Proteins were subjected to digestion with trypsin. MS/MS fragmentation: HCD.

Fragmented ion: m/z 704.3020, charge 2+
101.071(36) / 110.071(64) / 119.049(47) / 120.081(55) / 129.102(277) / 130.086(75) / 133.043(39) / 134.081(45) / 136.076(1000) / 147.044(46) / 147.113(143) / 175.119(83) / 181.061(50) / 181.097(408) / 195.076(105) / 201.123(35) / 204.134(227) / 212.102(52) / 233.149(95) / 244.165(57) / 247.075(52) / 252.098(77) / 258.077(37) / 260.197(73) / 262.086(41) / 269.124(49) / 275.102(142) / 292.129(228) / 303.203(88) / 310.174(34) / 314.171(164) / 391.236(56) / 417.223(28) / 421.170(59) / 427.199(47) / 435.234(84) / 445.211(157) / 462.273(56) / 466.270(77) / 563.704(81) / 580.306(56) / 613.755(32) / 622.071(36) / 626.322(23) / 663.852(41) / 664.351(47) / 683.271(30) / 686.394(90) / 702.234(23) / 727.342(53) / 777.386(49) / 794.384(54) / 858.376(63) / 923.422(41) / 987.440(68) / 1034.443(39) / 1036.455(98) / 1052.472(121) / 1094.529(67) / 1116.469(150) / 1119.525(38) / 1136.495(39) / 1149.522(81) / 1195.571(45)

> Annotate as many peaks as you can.
- y1 +K, 147.11
- y2 +G, 204.13
- y3 +V, 303.20
- y4 +Y, 466.27
- y5 +N, 580.31
- y6 +M[Oxidation], 727.34
- y7 +M, 858.38
- y8 +E, 987.44
- y9 +E, 1116.47
- b2 +YQ, 292.13
- b3 +E, 421.17
- y1-H2O, 129.10
- y1-NH3, 130.09
- y7-CH4SO, 794.38
- y8-CH4SO, 923.42
- y9-CH4SO, 1052.47
- y10-H2O++, 613.76
- b2-NH3, 275.10
- M[Oxidation]N internal, 262.09
- Imm-Q, 101.07
- Imm-Y, 136.08

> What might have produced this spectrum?
YQEEMM[Oxidation]NYVGK
Confidence in the match: probable, 95%
Could also be: YQEEM[Oxidation]MNYVGK (unlikely, 5%)
The site of the modification is ambiguous.